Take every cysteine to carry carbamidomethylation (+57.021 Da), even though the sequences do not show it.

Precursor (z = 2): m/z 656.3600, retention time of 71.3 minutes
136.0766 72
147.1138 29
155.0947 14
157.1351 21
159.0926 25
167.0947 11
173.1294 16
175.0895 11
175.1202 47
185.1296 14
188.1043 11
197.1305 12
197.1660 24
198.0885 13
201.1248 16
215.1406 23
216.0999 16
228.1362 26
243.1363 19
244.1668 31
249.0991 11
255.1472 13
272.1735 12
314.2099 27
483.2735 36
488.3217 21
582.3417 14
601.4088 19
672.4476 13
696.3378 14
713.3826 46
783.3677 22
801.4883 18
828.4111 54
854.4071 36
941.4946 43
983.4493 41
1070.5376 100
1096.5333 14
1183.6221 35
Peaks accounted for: y1 175.1202; y2 272.1735; y4 483.2735; y5 582.3417; y6 713.3826; y7 828.4111; y8 941.4946; y9 1070.5376; y10 1183.6221; y2-NH3 255.1472
Best hit: KIEIDMVPNPR (prob. 99%)
Mods: none; Monoisotopic mass: 1310.7017 Da; Intensity explained: 38%; Cleavages seen: 9 of 10; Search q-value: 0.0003; From protein: Phenoloxidase-activating factor 2 (733001, Q1HPQ5); Residues: 293-303; Organism: Bombyx mori; Neutral mass: 1310.705 Da

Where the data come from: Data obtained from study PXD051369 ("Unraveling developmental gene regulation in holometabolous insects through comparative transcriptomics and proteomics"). Biological source: Bombyx mori. The sample: material: whole animal; time: egg, freshly laid (white); stage: egg. Proteolysis was carried out with trypsin. These are HCD spectra acquired on Orbitrap Exploris 480.